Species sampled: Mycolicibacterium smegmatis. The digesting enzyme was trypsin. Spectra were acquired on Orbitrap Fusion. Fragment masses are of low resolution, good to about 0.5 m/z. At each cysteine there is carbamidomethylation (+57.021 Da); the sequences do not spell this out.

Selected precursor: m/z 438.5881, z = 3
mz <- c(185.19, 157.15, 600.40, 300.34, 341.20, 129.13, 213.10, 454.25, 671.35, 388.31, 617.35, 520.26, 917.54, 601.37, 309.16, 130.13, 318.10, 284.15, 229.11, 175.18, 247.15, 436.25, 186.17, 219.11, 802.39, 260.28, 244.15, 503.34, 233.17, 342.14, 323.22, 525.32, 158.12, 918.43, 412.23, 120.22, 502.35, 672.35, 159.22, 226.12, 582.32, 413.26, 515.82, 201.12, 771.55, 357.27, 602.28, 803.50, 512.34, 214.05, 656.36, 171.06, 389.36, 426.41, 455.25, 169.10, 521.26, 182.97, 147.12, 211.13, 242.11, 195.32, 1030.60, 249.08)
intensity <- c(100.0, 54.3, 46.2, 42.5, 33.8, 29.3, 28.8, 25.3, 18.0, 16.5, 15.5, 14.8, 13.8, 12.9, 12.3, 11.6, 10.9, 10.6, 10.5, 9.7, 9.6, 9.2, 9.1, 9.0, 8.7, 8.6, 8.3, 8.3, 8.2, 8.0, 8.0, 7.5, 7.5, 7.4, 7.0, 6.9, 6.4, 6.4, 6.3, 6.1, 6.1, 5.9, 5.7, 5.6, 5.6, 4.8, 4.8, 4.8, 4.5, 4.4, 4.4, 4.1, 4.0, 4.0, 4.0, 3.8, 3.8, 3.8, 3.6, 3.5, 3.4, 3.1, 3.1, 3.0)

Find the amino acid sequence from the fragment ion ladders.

In neutral form, the 3+ precursor at m/z 438.5881 has a mass of 1312.742 Da.

y ions in order from the C-terminus, measured from water plus a proton (19.018):
y1 147.12: +128.10 = K/Q
y2 260.28: +113.16 = L/I
y3 388.31: +128.03 = K/Q
y4 503.34: +115.03 = D
y5 600.40: +97.06 = P
y6 671.35: +70.95 = A
y7 802.39: +131.04 = M
y8 917.54: +115.15 = D
y9 1030.60: +113.06 = L/I
Step from the last y ion to MH+: 283.15 = a gap that may be P + W (this step gives no order)

Stepping through the b ions from the N-terminus, beginning from a proton (1.007):
b2 213.10: +212.09 = a gap that may be D + P, or L/I + V (this step gives no order)
b3 284.15: +71.05 = A
b5 512.34: +228.19 = a gap that may be D + L/I, or E + V, or M + P, or N + N (this step gives no order)

Result: [212.09]ALDMAPD(K/Q)L(K/Q), incomplete where a mass is shown. Each L may be isoleucine.

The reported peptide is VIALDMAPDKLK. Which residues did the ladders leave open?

The gap of 212.09 is VI, calculated 212.152.
The whole peptide comes to 1312.742 Da, against 1312.742 measured.

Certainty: 99%
Fragment assignments:
185.19 a2
600.40 y5
129.13 y1-18
213.10 b2
671.35 y6
388.31 y3
917.54 y8
601.37 y5 iso1
284.15 b3
802.39 y7
260.28 y2
503.34 y4
918.43 y8 iso1
672.35 y6 iso1
582.32 y5-18
515.82 y9(2+)
803.50 y7 iso1
512.34 b5
389.36 y3 iso1
147.12 y1
242.11 y2-18
1030.60 y9